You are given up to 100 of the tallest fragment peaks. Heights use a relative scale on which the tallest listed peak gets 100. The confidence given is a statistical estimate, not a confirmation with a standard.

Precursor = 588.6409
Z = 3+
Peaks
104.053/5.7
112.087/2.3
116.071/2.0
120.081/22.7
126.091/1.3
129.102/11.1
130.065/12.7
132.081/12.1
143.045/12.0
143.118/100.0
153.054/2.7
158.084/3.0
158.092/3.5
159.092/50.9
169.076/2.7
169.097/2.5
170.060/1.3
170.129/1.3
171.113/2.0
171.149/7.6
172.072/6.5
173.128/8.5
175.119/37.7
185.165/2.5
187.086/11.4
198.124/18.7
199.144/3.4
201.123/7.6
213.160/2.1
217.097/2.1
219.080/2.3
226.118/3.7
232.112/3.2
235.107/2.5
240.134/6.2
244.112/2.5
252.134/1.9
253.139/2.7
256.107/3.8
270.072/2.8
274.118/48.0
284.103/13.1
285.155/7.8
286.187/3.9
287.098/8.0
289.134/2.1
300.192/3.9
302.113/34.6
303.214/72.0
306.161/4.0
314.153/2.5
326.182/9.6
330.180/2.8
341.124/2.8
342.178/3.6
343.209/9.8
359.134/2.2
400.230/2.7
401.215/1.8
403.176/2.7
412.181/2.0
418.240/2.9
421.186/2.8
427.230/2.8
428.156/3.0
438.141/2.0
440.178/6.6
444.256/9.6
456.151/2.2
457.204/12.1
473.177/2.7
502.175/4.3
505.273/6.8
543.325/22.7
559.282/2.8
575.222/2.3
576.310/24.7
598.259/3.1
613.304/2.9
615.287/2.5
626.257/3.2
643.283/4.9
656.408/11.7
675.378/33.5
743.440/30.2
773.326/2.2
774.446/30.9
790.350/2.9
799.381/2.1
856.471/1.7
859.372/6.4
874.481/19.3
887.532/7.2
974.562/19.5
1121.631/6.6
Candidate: (cam)-LNGDWFSIVVASDKR, 0.90
PTMs: carbamidomethylation on the N-terminus
Calculated monoisotopic mass: 1762.9002 Da
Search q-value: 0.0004
Residues whose order the peaks leave open: none
Explained peaks:
112.09: imm R-NH3
120.08: imm F
143.12: a(1)
158.09: y(1)-NH3
159.09: imm W
171.11: b(1)
171.15: int. VV-CO
172.07: int. NG
173.13: int. SI-CO
175.12: y(1)
185.17: int. IV-CO
199.14: int. VV
201.12: int. SI
213.16: int. IV
217.10: int. FS-H2O
235.11: int. FS
253.14: y(4) 2+
274.12: int. DW-CO
285.16: b(2)
286.19: y(2)-NH3
287.10: int. NGD
300.19: int. SIV
302.11: int. DW
303.21: y(2)
342.18: b(3)
359.13: int. GDW
400.23: y(3)-H2O
401.22: y(3)-NH3
403.18: int. WFS-H2O
418.24: y(3)
421.19: int. WFS
440.18: b(4)-NH3
457.20: b(4)
473.18: int. NGDW
505.27: y(4)
559.28: y(5)-NH3
576.31: y(5)
615.29: a(5)
626.26: b(5)-NH3
643.28: b(5)
675.38: y(6)
773.33: b(6)-NH3
774.45: y(7)
790.35: b(6)
859.37: b(7)-H2O
887.53: y(8)
974.56: y(9)
1121.63: y(10)

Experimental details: The sample was obtained from Rattus norvegicus. Conditions of this sample: method: nanoLC-MS/MS, data-dependent acquisition, label-free. Cleavage enzyme: trypsin.